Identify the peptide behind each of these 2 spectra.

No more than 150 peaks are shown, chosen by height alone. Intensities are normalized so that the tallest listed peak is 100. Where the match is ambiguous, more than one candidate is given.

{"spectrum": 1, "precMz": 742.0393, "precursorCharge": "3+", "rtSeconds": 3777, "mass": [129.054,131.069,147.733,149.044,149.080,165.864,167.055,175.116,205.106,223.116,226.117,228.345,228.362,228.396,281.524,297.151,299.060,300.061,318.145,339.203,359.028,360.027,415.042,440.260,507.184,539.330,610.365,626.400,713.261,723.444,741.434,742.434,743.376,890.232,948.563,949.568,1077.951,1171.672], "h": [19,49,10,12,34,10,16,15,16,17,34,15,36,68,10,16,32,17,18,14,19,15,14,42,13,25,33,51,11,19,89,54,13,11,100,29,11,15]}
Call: M(+15.99)VAADNQDTSNLPQLAVPAPR
Estimated probability: 90%
Fragment annotation:
175.116: y1
440.260: y4
539.330: y5
610.365: y6
723.444: y7
948.563: y9
318.145: b3
339.203: internal LPQ
949.568: y9 iso1

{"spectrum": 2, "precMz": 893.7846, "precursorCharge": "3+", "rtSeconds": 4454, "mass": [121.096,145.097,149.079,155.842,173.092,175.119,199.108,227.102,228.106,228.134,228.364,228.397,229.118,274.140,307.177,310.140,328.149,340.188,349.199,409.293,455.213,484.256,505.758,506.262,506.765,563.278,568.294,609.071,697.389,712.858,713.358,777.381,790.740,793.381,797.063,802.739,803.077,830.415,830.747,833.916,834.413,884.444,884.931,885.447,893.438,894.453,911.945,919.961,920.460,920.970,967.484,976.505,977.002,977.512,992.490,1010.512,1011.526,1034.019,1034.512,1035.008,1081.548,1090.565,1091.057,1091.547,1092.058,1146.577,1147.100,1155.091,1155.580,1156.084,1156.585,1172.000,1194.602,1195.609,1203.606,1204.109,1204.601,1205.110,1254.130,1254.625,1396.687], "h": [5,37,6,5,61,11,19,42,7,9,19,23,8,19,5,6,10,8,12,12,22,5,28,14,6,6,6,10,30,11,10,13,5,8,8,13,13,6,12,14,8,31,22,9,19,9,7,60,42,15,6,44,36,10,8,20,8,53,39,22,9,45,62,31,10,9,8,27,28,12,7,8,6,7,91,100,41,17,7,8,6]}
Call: TATPEIDLATLEWIDTPDGRHTAR
Estimated probability: 99%
Fragment annotation:
175.119: y1
484.256: y4
697.389: y6
349.199: y6++
1010.512: y9
505.758: y9++
563.278: y10++
712.858: y12++
777.381: y13++
833.916: y14++
884.444: y15++
919.961: y16++
976.505: y17++
1034.019: y18++
1090.565: y19++
1155.091: y20++
1203.606: y21++
802.739: y21+++
1254.130: y22++
173.092: b2
274.140: b3
340.188: y6-H2O++
992.490: y9-H2O
967.484: y17-H2O++
1081.548: y19-H2O++
1146.577: y20-NH3++
1194.602: y21-H2O++
145.097: a2
199.108: internal TP
227.102: internal PE
229.118: internal ID
310.140: internal TPE-H2O
328.149: internal TPE
455.213: internal PEID
228.106: internal PE iso1
506.262: y9++ iso1
506.765: y9++ iso2
713.358: y12++ iso1
803.077: y21+++ iso1
834.413: y14++ iso1
920.460: y16++ iso1
977.002: y17++ iso1
977.512: y17++ iso2
1034.512: y18++ iso1
1035.008: y18++ iso2
1091.057: y19++ iso1
1204.109: y21++ iso1
1204.601: y21++ iso2
1205.110: y21++ iso3
1254.625: y22++ iso1

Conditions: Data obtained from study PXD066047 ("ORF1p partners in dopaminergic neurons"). Conditions of this sample: material: differentiated dopaminergic neurons. Digested with trypsin. Peptides were fragmented with HCD and the spectra were recorded on Orbitrap Exploris 480.